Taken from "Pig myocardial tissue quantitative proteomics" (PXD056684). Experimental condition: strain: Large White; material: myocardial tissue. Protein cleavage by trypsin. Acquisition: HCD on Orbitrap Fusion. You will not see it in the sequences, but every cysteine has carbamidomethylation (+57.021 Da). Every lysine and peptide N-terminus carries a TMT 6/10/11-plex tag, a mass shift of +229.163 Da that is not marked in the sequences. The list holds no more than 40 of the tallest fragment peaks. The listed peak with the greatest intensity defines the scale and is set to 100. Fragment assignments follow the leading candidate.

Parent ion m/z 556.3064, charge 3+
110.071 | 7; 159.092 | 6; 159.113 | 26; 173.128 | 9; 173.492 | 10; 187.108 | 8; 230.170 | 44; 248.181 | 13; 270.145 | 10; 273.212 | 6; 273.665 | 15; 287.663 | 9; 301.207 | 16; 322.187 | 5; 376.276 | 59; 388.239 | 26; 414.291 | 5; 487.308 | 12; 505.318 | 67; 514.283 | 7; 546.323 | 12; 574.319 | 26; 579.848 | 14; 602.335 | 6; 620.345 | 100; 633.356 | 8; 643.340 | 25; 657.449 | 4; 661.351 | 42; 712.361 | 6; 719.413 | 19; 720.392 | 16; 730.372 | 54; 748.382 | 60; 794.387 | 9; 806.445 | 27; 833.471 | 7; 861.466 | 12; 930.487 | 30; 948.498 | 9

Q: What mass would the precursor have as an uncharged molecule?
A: Multiplying (m/z − 1.00728) by 3 gives a neutral mass of 1665.897 Da.

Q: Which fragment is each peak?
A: 376.276 y1, 505.318 y2, 620.345 y3, 719.413 y4, 806.445 y5, 301.207 b1, 388.239 b2, 574.319 b3, 661.351 b4, 748.382 b5, 861.466 b6, 948.498 b7, 487.308 y2-H2O, 602.335 y3-H2O, 643.340 b4-H2O, 730.372 b5-H2O, 930.487 b7-H2O, 273.212 a1, 546.323 a3, 633.356 a4, 720.392 a5, 833.471 a6, 159.113 int(SV-CO), 187.108 int(SV), 159.092 Imm-W, 230.170 tag ion

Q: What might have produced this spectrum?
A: ASWSSLSVDEK
Posterior probability: 99%